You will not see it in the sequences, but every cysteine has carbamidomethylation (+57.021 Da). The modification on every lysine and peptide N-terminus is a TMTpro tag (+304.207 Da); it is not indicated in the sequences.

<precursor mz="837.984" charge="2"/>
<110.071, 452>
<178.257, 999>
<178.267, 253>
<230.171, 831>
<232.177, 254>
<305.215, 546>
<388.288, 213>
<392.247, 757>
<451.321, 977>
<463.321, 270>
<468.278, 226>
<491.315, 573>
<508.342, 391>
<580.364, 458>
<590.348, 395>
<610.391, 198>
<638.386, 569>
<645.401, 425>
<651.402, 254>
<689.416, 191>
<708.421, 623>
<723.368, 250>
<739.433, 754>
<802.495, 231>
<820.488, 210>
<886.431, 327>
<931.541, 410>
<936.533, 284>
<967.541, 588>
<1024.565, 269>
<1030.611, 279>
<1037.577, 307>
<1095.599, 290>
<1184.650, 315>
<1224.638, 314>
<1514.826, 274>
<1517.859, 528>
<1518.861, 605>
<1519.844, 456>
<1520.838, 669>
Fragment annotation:
451.32: y1
392.25: b1
739.43: b4
708.42: y4
967.54: b6
491.32: b2
638.39: b3
305.22: whole tag
580.36: y2
1184.65: y8
1224.64: b9
1037.58: y7
1095.60: b8
936.53: y6
463.32: a2
1024.57: b7
651.40: y3
820.49: b5-H2O
610.39: a3
Putative IDs:
#1 SVFTVEGAEK, probability 99%
Modified residues: only the fixed ones; Monoisotopic mass: 1673.9485 Da; Matched intensity: 50%; Bonds covered: 8 of 9; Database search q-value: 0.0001; Organism: Mus musculus; Measured neutral mass: 1673.953 Da; Residues the ladder does not order: V5-E6

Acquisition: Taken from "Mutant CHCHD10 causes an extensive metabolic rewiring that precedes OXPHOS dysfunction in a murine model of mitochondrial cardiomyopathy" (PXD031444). The sample was sourced from Mus musculus. Sample details: material: heart. The proteins had been digested by trypsin. Recorded with HCD fragmentation (instrument: Orbitrap Fusion Lumos).